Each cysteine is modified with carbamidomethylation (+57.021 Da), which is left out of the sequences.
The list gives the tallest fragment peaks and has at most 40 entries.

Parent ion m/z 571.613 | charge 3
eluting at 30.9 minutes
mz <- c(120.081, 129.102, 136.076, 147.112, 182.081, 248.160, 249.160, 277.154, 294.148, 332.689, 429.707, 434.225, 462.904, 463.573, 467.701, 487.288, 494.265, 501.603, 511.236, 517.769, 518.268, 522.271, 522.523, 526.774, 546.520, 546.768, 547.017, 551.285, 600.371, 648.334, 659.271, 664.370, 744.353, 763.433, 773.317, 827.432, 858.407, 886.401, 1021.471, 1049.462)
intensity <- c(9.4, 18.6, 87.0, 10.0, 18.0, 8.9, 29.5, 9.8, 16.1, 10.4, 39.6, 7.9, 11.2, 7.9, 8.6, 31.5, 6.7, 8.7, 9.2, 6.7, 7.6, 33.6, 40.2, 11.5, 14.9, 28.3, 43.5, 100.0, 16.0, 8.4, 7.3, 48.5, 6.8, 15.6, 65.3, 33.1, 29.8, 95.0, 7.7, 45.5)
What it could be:
1. SNERGDGGIYIGSIM[Oxidation]K (confidence 99%)
Modifications: oxidation on M15 | Monoisotopic mass: 1711.8199 Da | Bond coverage: 8 of 15 | Observed mass: 1711.817 Da | Termini: one end was not made by the enzyme | Residues the ladder does not order: S1-D6, S13-I14
Explained peaks:
551.285	y5
886.401	b9
136.076	imm. Y
773.317	b8
664.370	y6
1049.462	b10
827.432	y7
487.288	y5-CH4SO
858.407	a9
249.160	internal-IY-CO
129.102	y1-H2O
294.148	y2
600.371	y6-CH4SO
763.433	y7-CH4SO
332.689	y6^2
147.112	y1
277.154	internal-IY
1021.471	a10
659.271	b6
494.265	y4

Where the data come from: The sample is from Homo sapiens. FLAG-DVL3 immunoprecipitation from HEK293, SDS-PAGE band excision, trypsin then chymotrypsin digestion; 1/10 analysed directly, rest TiO2 phosphopeptide-enriched; nanoLC C18 65 min gradient, Orbitrap Elite or Fusion Lumos, DDA HCD. The protein sample was treated with trypsin for digestion. The experiment used HCD for fragmentation.